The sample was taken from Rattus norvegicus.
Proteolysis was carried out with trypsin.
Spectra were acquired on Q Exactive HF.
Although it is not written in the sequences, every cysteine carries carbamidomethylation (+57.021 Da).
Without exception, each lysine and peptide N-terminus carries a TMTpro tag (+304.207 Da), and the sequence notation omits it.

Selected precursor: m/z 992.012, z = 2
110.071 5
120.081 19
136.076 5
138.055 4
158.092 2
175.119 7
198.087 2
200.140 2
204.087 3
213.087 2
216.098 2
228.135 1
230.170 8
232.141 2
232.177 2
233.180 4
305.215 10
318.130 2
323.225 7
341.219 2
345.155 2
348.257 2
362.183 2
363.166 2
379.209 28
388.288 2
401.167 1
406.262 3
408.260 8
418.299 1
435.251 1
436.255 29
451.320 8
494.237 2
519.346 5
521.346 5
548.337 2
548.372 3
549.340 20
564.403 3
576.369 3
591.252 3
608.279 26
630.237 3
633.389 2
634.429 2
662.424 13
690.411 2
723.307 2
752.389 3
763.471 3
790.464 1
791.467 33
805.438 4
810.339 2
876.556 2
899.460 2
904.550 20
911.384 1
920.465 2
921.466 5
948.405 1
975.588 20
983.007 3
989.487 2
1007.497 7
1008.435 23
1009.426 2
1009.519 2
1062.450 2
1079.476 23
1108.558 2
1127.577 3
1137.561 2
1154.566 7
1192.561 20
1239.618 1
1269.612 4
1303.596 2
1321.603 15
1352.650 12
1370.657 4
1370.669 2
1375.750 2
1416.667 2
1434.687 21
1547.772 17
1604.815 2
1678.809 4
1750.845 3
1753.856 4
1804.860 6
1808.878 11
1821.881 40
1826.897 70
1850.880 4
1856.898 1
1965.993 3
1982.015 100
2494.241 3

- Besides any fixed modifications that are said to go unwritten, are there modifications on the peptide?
  No modifications to list.

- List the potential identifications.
  - MILEIAPTSDNDFGR (confident, 99%)

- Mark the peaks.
  * 120.081 = F immonium
* 158.092 = y_1-17
* 175.119 = y_1
* 232.141 = y_2
* 305.215 = tag ion
* 362.183 = y_3-17
* 379.209 = y_3
* 401.167 = int PTSD
* 408.260 = a_1
* 436.255 = b_1
* 494.237 = y_4
* 521.346 = a_2
* 549.340 = b_2
* 591.252 = y_5-17
* 608.279 = y_5
* 630.237 = int PTSDND
* 634.429 = a_3
* 662.424 = b_3
* 723.307 = y_6
* 763.471 = a_4
* 791.467 = b_4
* 810.339 = y_7
* 876.556 = a_5
* 904.550 = b_5
* 911.384 = y_8
* 975.588 = b_6
* 983.007 = p-18^2+
* 1008.435 = y_9
* 1062.450 = y_10-17
* 1079.476 = y_10
* 1192.561 = y_11
* 1303.596 = y_12-18
* 1321.603 = y_12
* 1375.750 = b_10
* 1416.667 = y_13-18
* 1434.687 = y_13
* 1547.772 = y_14
* 1604.815 = b_12

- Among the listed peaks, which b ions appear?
  b1, b2, b3, b4, b5, b6, b10 and b12.

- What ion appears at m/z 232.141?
  m/z 232.141 represents y_2, namely the last 2 residues (GR), charge 1+.

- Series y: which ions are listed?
  y1, y2, y3, y4, y5, y6, y7, y8, y9, y10, y11, y12, y13 and y14.